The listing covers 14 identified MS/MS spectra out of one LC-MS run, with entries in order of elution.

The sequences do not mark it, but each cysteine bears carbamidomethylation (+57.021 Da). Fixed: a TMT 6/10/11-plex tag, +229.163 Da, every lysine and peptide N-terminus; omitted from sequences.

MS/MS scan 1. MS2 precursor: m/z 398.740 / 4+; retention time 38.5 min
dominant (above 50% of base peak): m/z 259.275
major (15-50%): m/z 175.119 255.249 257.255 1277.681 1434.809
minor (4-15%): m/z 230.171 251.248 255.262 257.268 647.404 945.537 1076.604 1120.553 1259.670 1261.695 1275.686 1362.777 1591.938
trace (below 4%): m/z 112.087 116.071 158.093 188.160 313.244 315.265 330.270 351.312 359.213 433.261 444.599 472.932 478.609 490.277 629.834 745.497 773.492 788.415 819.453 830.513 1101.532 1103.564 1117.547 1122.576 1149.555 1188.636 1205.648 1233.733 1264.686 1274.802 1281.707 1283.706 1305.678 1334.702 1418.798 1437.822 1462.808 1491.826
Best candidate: EGKGDKDR, probability 90%
Ions assigned:
| m/z | ion |
|---|---|
| 112.087 | immonium R-NH3 |
| 158.093 | y1-NH3 |
| 175.119 | y1 |
| 230.171 | tag ion |
| 359.213 | b1 |
| 647.404 | y3 |
| 745.497 | a3 |
| 773.492 | b3 |
| 819.453 | y5 |
| 830.513 | b4 |
| 945.537 | b5 |
| 1233.733 | y7 |
| 1591.938 | precursor |

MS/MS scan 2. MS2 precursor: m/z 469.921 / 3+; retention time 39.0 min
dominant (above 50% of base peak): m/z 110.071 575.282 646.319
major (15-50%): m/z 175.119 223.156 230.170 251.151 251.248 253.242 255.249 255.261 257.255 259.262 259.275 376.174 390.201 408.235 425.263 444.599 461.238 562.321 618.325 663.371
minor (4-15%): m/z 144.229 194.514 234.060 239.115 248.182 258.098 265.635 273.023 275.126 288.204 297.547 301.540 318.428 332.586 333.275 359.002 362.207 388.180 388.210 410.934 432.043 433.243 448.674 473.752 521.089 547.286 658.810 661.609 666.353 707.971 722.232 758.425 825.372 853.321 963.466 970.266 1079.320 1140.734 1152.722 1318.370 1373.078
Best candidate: CANAVTHHIR, probability 99%
Ions assigned:
| m/z | ion |
|---|---|
| 110.071 | immonium H |
| 175.119 | y1 |
| 223.156 | int HI-CO |
| 230.170 | tag ion |
| 239.115 | int TH |
| 251.151 | int HI |
| 275.126 | int HH |
| 288.204 | y2 |
| 362.207 | a1 |
| 376.174 | int THH |
| 388.210 | int HHI |
| 390.201 | b1 |
| 408.235 | y3-NH3 |
| 425.263 | y3 |
| 433.243 | a2 |
| 461.238 | b2 |
| 547.286 | a3 |
| 562.321 | y4 |
| 575.282 | b3 |
| 618.325 | a4 |
| 646.319 | b4 |
| 663.371 | y5 |

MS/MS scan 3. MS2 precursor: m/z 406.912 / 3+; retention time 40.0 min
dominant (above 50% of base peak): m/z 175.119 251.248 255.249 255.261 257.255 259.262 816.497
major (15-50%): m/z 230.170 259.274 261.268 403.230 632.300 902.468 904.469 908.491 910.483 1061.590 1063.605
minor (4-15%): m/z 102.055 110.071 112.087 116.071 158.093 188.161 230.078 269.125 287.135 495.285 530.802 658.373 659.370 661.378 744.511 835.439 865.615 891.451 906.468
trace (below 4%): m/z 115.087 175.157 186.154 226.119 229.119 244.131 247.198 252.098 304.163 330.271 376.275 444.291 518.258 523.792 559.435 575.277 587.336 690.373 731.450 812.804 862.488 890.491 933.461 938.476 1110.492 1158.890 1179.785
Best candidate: KGGDVER, probability 99%
Ions assigned:
| m/z | ion |
|---|---|
| 102.055 | immonium E |
| 112.087 | immonium R-NH3 |
| 158.093 | y1-NH3 |
| 175.119 | y1 |
| 230.078 | int GGD |
| 230.170 | tag ion |
| 287.135 | y2-NH3 |
| 304.163 | y2 |
| 403.230 | y3 |
| 518.258 | y4 |
| 559.435 | a1 |
| 575.277 | y5 |
| 632.300 | y6 |
| 816.497 | b4 |

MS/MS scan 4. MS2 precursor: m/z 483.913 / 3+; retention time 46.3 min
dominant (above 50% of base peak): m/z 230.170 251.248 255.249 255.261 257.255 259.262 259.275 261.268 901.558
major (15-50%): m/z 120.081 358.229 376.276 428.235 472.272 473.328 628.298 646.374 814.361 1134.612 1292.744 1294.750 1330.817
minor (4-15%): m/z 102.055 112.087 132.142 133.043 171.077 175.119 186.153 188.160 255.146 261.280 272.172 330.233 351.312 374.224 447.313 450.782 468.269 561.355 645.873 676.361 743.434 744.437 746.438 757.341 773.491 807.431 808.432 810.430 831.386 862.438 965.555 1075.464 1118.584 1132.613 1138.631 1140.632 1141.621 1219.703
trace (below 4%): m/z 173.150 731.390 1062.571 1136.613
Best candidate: QNFGECGRPR, probability 99%
Ions assigned:
| m/z | ion |
|---|---|
| 102.055 | immonium E |
| 112.087 | immonium R-NH3 |
| 120.081 | immonium F |
| 133.043 | immonium C(cam) |
| 175.119 | y1 |
| 230.170 | tag ion |
| 255.146 | y2-NH3 |
| 272.172 | y2 |
| 330.233 | a1 |
| 358.229 | b1 |
| 468.269 | y4-NH3 |
| 472.272 | b2 |
| 628.298 | y5-NH3 |
| 676.361 | b4 |
| 757.341 | y6-NH3 |
| 814.361 | y7-NH3 |
| 831.386 | y7 |

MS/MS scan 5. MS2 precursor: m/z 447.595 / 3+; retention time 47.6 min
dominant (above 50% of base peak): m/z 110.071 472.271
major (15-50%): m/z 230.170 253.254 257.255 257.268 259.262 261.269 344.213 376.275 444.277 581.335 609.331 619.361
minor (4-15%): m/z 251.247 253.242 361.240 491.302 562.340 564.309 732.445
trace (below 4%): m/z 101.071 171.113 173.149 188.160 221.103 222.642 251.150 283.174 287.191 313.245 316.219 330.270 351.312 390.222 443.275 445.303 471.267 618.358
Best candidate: GGQHLGADK, probability 99%
Ions assigned:
| m/z | ion |
|---|---|
| 101.071 | immonium Q |
| 110.071 | immonium H |
| 171.113 | int LG |
| 230.170 | tag ion |
| 251.150 | int HL |
| 287.191 | b1 |
| 316.219 | a2 |
| 344.213 | b2 |
| 376.275 | y1 |
| 390.222 | b6 2+ |
| 444.277 | a3 |
| 472.271 | b3 |
| 491.302 | y2 |
| 562.340 | y3 |
| 581.335 | a4 |
| 609.331 | b4 |
| 619.361 | y4 |
| 732.445 | y5 |

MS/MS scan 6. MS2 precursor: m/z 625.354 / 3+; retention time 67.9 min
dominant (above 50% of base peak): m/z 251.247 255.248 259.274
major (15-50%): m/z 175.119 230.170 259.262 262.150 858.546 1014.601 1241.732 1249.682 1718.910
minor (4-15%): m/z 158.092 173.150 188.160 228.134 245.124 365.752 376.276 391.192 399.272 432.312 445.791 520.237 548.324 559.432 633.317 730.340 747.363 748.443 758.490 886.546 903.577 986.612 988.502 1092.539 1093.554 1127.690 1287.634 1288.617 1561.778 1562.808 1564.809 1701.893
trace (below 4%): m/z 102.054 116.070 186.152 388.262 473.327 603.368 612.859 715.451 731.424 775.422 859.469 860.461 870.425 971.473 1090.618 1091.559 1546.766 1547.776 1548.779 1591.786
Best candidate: KGNQQLNLEESR, probability 99%
Ions assigned:
| m/z | ion |
|---|---|
| 102.054 | immonium E |
| 158.092 | y1-NH3 |
| 175.119 | y1 |
| 230.170 | tag ion |
| 245.124 | y2-NH3 |
| 262.150 | y2 |
| 391.192 | y3 |
| 520.237 | y4 |
| 559.432 | a1 |
| 612.859 | b7-NH3 2+ |
| 633.317 | y5 |
| 730.340 | y6-NH3 |
| 747.363 | y6 |
| 758.490 | b3 |
| 886.546 | b4 |
| 971.473 | y8-NH3 |
| 986.612 | a5 |
| 988.502 | y8 |
| 1014.601 | b5 |
| 1127.690 | b6 |
| 1241.732 | b7 |
| 1287.634 | y11 |

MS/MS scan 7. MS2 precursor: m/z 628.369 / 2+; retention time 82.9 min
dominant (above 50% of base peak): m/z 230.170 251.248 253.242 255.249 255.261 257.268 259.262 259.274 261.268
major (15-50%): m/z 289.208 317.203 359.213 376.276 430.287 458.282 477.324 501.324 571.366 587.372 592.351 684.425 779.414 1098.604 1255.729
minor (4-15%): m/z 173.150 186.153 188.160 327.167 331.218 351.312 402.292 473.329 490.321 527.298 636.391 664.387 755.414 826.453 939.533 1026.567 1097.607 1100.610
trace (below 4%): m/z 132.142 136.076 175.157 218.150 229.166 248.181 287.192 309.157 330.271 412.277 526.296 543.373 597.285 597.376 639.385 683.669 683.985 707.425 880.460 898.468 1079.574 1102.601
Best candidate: SLAYDTK, probability 99%
Ions assigned:
| m/z | ion |
|---|---|
| 136.076 | immonium Y |
| 230.170 | tag ion |
| 289.208 | a1 |
| 317.203 | b1 |
| 376.276 | y1 |
| 402.292 | a2 |
| 412.277 | b2-H2O |
| 430.287 | b2 |
| 473.329 | a3 |
| 477.324 | y2 |
| 501.324 | b3 |
| 592.351 | y3 |
| 636.391 | a4 |
| 664.387 | b4 |
| 755.414 | y4 |
| 779.414 | b5 |
| 826.453 | y5 |
| 880.460 | b6 |
| 939.533 | y6 |
| 1255.729 | precursor |

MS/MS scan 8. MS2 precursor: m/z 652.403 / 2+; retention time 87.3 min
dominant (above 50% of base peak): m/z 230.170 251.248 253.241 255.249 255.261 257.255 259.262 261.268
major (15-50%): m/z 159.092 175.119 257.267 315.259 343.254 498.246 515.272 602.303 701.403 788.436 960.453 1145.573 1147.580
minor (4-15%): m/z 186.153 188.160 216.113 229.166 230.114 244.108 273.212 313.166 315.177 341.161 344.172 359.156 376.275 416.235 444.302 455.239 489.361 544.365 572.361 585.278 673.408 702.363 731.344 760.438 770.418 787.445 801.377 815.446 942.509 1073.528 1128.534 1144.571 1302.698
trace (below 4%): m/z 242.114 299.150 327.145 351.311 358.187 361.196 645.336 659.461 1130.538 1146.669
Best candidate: ADTQGIIK, probability 90%
Ions assigned:
| m/z | ion |
|---|---|
| 230.170 | tag ion |
| 273.212 | a1 |
| 376.275 | y1 |
| 416.235 | b2 |
| 489.361 | y2 |
| 645.336 | b4 |
| 659.461 | y4 |
| 702.363 | b5 |
| 815.446 | b6 |
Probable second peptide in the scan: ITQESPGWR, charge 2, m/z 651.85; its peaks: y1 175.119, y2 361.196, b2 444.302, y4 515.272, b3 572.361, y5 602.303, b4 701.403, y6 731.344, b5 788.436, b7 942.509, y8 960.453

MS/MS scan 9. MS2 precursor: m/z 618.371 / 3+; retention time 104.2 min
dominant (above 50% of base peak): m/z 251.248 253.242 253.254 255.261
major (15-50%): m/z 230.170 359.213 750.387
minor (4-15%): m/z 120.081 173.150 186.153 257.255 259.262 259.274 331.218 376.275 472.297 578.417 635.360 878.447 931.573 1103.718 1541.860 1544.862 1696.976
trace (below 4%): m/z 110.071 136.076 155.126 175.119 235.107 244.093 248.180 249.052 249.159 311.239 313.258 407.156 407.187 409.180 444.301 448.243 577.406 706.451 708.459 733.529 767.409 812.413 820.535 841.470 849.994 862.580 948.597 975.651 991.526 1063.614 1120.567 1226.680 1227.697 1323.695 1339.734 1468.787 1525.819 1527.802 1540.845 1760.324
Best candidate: EYLDQLEKK, probability 90%
Ions assigned:
| m/z | ion |
|---|---|
| 136.076 | immonium Y |
| 230.170 | tag ion |
| 331.218 | a1 |
| 359.213 | b1 |
| 376.275 | y1 |
| 635.360 | b3 |
| 733.529 | y2 |
| 750.387 | b4 |
| 862.580 | y3 |
| 878.447 | b5 |
| 975.651 | y4 |
| 991.526 | b6 |
| 1103.718 | y5 |
| 1120.567 | b7 |

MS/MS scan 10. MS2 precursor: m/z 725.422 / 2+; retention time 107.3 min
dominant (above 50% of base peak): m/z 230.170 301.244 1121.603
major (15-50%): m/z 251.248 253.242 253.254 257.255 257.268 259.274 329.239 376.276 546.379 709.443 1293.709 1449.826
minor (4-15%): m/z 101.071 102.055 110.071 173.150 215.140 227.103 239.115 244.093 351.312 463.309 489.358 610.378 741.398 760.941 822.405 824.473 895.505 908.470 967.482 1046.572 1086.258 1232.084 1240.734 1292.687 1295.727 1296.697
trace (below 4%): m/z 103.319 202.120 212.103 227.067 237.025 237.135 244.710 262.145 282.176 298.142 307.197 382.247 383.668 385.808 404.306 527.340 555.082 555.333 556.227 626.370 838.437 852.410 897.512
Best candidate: VPEADYGLK, probability 99%
Ions assigned:
| m/z | ion |
|---|---|
| 102.055 | immonium E |
| 230.170 | tag ion |
| 298.142 | int PEA |
| 301.244 | a1 |
| 329.239 | b1 |
| 376.276 | y1 |
| 489.358 | y2 |
| 527.340 | a3 |
| 546.379 | y3 |
| 555.333 | b3 |
| 626.370 | b4 |
| 709.443 | y4 |
| 741.398 | b5 |
| 824.473 | y5 |
| 895.505 | y6 |
| 1121.603 | y8 |
| 1449.826 | precursor |

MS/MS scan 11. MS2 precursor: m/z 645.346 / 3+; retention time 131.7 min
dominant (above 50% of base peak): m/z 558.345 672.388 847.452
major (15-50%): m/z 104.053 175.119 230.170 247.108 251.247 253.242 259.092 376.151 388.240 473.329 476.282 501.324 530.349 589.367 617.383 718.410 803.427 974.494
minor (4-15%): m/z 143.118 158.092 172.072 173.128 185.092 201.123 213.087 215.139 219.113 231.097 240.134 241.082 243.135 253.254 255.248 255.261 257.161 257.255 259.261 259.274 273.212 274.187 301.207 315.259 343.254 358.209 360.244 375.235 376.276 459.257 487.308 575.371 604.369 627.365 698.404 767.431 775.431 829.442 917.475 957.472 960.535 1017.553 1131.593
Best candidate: ASIGNMNGIEEITTVR, probability 99%
Ions assigned:
| m/z | ion |
|---|---|
| 104.053 | immonium M |
| 158.092 | y1-NH3 |
| 172.072 | int GN |
| 173.128 | int SI-CO |
| 175.119 | y1 |
| 201.123 | int SI |
| 215.139 | int IT |
| 230.170 | tag ion |
| 231.097 | int EE-CO |
| 241.082 | int EE-H2O |
| 243.135 | int IE |
| 257.161 | y2-NH3 |
| 259.092 | int EE |
| 273.212 | a1 |
| 274.187 | y2 |
| 301.207 | b1 |
| 358.209 | y3-NH3 |
| 360.244 | a2 |
| 375.235 | y3 |
| 388.240 | b2 |
| 459.257 | y4-NH3 |
| 473.329 | a3 |
| 476.282 | y4 |
| 501.324 | b3 |
| 530.349 | a4 |
| 558.345 | b4 |
| 589.367 | y5 |
| 672.388 | b5 |
| 718.410 | y6 |
| 775.431 | a6 |
| 803.427 | b6 |
| 829.442 | y7-H2O |
| 847.452 | y7 |
| 917.475 | b7 |
| 957.472 | b8-NH3 |
| 960.535 | y8 |
| 974.494 | b8 |
| 1017.553 | y9 |
| 1131.593 | y10 |

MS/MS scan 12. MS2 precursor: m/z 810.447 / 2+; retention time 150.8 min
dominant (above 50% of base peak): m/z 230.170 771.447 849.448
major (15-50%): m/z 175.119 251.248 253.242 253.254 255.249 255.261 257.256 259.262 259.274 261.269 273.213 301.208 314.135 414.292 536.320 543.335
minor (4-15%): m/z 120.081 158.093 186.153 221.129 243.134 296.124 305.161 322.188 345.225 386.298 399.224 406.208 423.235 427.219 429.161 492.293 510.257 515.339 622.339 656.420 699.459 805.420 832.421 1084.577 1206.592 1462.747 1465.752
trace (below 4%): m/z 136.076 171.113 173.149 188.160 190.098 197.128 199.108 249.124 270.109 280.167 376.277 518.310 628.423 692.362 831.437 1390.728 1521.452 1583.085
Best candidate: AIELDPTDITFR, probability 99%
Ions assigned:
| m/z | ion |
|---|---|
| 120.081 | immonium F |
| 158.093 | y1-NH3 |
| 171.113 | int PT-CO |
| 175.119 | y1 |
| 199.108 | int PT |
| 221.129 | int TF-CO |
| 230.170 | tag ion |
| 243.134 | int IE |
| 249.124 | int TF |
| 273.213 | a1 |
| 296.124 | int DPT-H2O |
| 301.208 | b1 |
| 305.161 | y2-NH3 |
| 314.135 | int DPT |
| 322.188 | y2 |
| 386.298 | a2 |
| 406.208 | y3-NH3 |
| 414.292 | b2 |
| 423.235 | y3 |
| 427.219 | int LDPT |
| 429.161 | int DPTD |
| 515.339 | a3 |
| 518.310 | y4-H2O |
| 536.320 | y4 |
| 543.335 | b3 |
| 628.423 | a4 |
| 656.420 | b4 |
| 771.447 | b5 |
| 831.437 | y7-H2O |
| 832.421 | y7-NH3 |
| 849.448 | y7 |
| 1084.577 | b8 |
| 1206.592 | y10 |

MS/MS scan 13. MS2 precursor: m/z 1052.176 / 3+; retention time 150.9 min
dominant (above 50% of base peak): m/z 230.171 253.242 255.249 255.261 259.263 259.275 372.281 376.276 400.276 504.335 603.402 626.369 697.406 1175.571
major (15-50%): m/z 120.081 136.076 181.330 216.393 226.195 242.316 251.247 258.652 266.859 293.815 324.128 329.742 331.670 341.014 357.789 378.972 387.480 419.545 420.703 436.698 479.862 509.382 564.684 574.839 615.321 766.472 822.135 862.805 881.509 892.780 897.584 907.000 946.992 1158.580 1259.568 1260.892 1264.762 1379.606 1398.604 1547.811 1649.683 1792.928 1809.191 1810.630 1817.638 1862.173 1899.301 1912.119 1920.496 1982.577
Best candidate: GLPEAFDTDPTVCSNYDYNYVQK, probability 90%
Ions assigned:
| m/z | ion |
|---|---|
| 120.081 | immonium F |
| 136.076 | immonium Y |
| 230.171 | tag ion |
| 372.281 | a2 |
| 376.276 | y1 |
| 400.276 | b2 |
| 504.335 | y2 |
| 603.402 | y3 |
| 626.369 | b4 |
| 697.406 | b5 |
| 766.472 | y4 |
| 1158.580 | y7 |
| 1175.571 | b9 |

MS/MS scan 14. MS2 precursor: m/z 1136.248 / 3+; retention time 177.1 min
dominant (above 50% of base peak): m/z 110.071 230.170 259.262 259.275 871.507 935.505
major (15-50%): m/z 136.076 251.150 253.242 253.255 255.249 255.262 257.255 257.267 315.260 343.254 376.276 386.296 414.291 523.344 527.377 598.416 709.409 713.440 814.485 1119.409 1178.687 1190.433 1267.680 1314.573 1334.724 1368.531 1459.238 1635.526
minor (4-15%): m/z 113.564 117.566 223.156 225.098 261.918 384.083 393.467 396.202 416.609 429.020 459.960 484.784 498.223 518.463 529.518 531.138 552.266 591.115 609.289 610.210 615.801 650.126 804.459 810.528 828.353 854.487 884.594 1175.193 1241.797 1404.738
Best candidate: LAIADTGPPLEDMYDHIYVQPEADFK, probability 90%
Ions assigned:
| m/z | ion |
|---|---|
| 110.071 | immonium H |
| 136.076 | immonium Y |
| 230.170 | tag ion |
| 315.260 | a1 |
| 343.254 | b1 |
| 376.276 | y1 |
| 386.296 | a2 |
| 414.291 | b2 |
| 523.344 | y2 |
| 527.377 | b3 |
| 552.266 | int PPLED |
| 598.416 | b4 |
| 709.409 | y4 |
| 713.440 | b5 |
| 814.485 | b6 |
| 871.507 | b7 |
| 935.505 | y6 |
| 1178.687 | b10 |

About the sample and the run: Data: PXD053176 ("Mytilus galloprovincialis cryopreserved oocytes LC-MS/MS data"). Material from Mytilus galloprovincialis was analysed. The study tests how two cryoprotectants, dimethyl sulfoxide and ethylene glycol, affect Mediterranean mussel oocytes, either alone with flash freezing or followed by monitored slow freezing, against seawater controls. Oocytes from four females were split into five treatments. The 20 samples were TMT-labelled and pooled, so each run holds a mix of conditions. Conditions of this sample: material: oocytes; multiplexed conditions: seawater control, DMSO 1.5 M, ethylene glycol 1.5 M, each cryoprotectant with flash freezing or monitored slow freezing; fraction: 4. Protease for the digest: trypsin. MS instrument: LTQ Orbitrap Elite.